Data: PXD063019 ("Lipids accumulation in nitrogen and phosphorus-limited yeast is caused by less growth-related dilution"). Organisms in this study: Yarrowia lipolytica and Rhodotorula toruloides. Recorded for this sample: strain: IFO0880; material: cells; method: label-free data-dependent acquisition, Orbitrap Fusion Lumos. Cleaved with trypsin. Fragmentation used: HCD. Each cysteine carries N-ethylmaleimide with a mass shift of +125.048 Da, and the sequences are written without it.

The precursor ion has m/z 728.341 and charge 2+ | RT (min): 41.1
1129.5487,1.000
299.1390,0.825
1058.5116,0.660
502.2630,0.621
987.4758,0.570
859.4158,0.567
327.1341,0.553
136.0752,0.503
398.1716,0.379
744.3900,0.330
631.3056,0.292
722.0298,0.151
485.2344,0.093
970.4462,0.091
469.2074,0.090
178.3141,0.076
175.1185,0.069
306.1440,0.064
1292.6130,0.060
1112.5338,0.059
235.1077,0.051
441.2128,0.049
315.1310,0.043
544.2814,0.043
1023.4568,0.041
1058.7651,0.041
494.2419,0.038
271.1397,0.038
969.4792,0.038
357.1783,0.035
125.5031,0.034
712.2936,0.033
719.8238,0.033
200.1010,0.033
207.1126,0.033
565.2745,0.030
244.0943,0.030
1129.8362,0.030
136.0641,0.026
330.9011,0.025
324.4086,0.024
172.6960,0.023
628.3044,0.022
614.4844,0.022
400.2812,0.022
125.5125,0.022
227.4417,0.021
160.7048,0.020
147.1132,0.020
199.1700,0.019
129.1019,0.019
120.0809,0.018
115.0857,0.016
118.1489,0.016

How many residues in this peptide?
Its length is 12 residues.

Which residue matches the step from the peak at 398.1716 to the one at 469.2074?
The spacing of 71.0358 matches alanine (A), whose residue mass is 71.0371.

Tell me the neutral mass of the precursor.
Applying (m/z − 1.00728) × 2 yields 1454.667 Da.

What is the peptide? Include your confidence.
- YYAAQDLEPTER (prob. 99%)

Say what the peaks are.
136.0752 imm(Y), 175.1185 y1, 200.1010 internal-AQ, 207.1126 internal-YA-CO, 235.1077 internal-YA, 244.0943 internal-QD, 271.1397 internal-AAQ, 299.1390 a2, 306.1440 internal-YAA, 315.1310 internal-AQD, 327.1341 b2, 357.1783 internal-QDL, 398.1716 b3, 441.2128 a4, 469.2074 b4, 485.2344 y4-NH3, 494.2419 y8++, 502.2630 y4, 565.2745 y10++, 631.3056 y5, 712.2936 b6, 719.8238 parent-NH3++, 744.3900 y6, 859.4158 y7, 970.4462 y8-NH3, 987.4758 y8, 1058.5116 y9, 1129.5487 y10, 1292.6130 y11